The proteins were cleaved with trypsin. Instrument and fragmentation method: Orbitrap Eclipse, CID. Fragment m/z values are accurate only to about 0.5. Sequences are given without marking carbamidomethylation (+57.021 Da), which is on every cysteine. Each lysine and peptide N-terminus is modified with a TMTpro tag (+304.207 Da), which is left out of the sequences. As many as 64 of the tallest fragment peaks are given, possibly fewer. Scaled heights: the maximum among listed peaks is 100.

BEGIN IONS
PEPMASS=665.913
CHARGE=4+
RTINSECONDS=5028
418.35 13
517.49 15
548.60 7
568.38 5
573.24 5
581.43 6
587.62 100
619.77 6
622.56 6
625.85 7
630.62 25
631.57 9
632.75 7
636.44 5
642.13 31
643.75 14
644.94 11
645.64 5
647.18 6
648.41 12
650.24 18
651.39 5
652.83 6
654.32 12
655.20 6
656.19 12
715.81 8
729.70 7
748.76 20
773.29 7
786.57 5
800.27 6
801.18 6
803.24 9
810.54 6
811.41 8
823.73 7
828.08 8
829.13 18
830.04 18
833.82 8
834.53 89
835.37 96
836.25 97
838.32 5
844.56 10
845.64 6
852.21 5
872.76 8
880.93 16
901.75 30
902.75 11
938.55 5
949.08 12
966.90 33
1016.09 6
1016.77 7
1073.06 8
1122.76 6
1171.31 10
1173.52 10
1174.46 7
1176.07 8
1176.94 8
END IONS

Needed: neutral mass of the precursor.
It comes to 2659.623 Da, via (m/z − 1.00728) × 4.

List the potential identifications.
* LVLVGDGGTGKTTFVKR, probability 0.99

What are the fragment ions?
| m/z | ion |
|---|---|
| 587.62 | b10²⁺ or y11³⁺ |
| 966.90 | y13²⁺ |
| 901.75 | b6 |
| 630.62 | b3 |
| 748.76 | y16³⁺ |
| 880.93 | y11²⁺ |
| 517.49 | b2 |
| 418.35 | b1 |
| 902.75 | b6 13C |
| 631.57 | b3 13C |
| 773.29 | y8²⁺ |
| 729.70 | b4 |
| 852.21 | y10²⁺ |
| 786.57 | b5 |

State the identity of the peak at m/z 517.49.
That's b2 at m/z 517.49, in other words the first 2 residues (LV), charge 1+.